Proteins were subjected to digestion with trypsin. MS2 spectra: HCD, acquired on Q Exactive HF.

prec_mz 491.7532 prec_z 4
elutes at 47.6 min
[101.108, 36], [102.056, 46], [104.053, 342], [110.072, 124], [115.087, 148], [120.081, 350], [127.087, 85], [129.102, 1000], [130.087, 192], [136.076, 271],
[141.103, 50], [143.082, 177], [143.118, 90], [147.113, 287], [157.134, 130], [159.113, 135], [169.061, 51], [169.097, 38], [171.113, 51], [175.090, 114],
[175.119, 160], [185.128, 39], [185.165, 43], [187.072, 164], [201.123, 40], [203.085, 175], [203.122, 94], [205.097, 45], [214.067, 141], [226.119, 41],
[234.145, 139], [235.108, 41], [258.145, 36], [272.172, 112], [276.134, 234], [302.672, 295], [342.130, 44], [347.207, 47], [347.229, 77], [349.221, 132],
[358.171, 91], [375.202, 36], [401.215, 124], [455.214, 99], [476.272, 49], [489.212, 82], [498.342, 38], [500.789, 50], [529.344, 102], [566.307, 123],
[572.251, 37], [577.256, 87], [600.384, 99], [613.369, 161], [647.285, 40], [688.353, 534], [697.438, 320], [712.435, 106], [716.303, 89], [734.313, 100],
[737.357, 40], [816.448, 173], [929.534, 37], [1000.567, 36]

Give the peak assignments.
  147.11 y1 +K
  234.15 y2 +S
  347.23 y3 +L
  476.27 y4 +E
  688.35 y6 +PD
  816.45 y7 +K
  929.53 y8 +I
  1000.57 y9 +A
  500.79 y9++
  566.31 y10++ +M
  358.17 b3 +KND
  489.21 b4 +M
  647.29 b6 +TG
  734.31 b7 +S
  129.10 y1-H2O
  130.09 y1-NH3
  226.12 b2-NH3
  572.25 b5-H2O
  716.30 b7-H2O
  101.11 a1
  342.13 int. PDE
  455.21 int. PDEL
  102.06 immonium E
  104.05 immonium M

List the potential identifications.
{"KNDMTGSVMAIKPDELSK": 0.99}

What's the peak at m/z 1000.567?
At m/z 1000.567: y9, corresponding to the last 9 residues (AIKPDELSK), charge 1+.

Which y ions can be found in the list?
y1, y2, y3, y4, y6, y7, y8, y9 and y10.

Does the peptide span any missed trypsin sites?
1 altogether: after K1.

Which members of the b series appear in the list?
b3, b4, b6 and b7.